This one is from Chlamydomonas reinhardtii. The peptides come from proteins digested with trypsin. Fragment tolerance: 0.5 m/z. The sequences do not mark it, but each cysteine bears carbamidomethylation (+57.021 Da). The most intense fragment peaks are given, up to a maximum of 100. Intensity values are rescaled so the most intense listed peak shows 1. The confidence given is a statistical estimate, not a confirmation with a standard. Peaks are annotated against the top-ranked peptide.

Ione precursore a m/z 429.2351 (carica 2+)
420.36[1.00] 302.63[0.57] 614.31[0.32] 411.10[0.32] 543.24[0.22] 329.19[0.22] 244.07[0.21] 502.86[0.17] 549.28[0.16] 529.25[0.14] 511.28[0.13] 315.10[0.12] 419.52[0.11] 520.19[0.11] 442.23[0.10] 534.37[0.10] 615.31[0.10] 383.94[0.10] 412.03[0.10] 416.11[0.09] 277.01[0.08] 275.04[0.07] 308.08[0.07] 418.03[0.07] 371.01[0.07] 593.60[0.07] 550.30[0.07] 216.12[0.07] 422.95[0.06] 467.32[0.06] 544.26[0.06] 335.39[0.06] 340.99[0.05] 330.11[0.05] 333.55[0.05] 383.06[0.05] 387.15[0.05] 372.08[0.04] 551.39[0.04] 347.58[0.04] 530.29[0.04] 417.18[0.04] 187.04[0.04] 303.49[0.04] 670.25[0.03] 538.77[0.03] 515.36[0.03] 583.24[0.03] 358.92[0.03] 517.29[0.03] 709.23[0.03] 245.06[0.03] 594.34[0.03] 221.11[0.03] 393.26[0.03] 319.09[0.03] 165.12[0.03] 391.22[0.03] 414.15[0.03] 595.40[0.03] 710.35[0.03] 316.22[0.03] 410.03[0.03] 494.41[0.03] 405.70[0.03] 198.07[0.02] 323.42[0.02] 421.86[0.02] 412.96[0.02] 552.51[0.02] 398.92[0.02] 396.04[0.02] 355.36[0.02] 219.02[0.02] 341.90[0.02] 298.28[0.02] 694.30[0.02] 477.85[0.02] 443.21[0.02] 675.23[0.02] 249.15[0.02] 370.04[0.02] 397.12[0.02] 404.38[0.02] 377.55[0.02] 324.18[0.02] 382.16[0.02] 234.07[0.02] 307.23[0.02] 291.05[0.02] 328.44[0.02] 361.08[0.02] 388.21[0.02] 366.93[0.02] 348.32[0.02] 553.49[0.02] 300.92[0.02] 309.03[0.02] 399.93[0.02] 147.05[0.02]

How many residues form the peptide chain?
It has 8 residues.

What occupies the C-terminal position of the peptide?
That is arginine (R).

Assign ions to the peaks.
329.19 [y3 +PGR] | 442.23 [y4 +L] | 543.24 [y5 +T] | 614.31 [y6 +A] | 244.07 [b2 +GW] | 315.10 [b3 +A] | 416.11 [b4 +T] | 529.25 [b5 +L] | 511.28 [b5-H2O] | 216.12 [a2] | 420.36 [precursor-H2O²⁺] | 443.21 [y4 isotope] | 530.29 [b5 isotope] | 544.26 [y5 isotope] | 615.31 [y6 isotope]

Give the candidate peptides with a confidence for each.
GWATLPGR
ID confidence: 0.90

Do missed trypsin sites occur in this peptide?
No.

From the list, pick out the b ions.
b2, b3, b4 and b5.